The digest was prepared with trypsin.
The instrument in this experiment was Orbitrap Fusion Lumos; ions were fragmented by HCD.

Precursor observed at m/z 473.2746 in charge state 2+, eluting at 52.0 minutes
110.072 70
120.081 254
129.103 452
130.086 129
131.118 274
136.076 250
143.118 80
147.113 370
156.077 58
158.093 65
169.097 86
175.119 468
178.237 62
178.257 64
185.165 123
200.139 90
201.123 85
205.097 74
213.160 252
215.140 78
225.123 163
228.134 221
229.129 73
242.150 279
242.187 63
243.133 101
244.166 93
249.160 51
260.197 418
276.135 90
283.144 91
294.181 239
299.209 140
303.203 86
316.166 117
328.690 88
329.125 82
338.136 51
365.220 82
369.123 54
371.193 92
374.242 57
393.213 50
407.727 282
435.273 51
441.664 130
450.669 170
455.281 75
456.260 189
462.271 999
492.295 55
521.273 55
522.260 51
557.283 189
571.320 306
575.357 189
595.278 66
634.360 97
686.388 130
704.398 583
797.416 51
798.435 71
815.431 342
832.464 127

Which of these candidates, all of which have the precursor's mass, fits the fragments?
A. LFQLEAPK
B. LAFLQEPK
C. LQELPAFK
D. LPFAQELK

C fits best. Ion types: b and y; matched: 3 for A, 3 for B, 9 for C and 3 for D.

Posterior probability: 99%
Peak assignments: y1 at 147.113, y2 at 294.181, y3 at 365.220, y4 at 462.271, y5 at 575.357, y6 at 704.398, y7 at 832.464, b2 at 242.150, b3 at 371.193, y1-H2O at 129.103, y1-NH3 at 130.086, y6-H2O at 686.388, y7-NH3 at 815.431, y7-H2O²⁺ at 407.727, b2-NH3 at 225.123, b6-H2O at 634.360, internal-PA at 169.097, internal-EL-CO at 215.140, internal-EL at 243.133, internal-PAF at 316.166, imm(F) at 120.081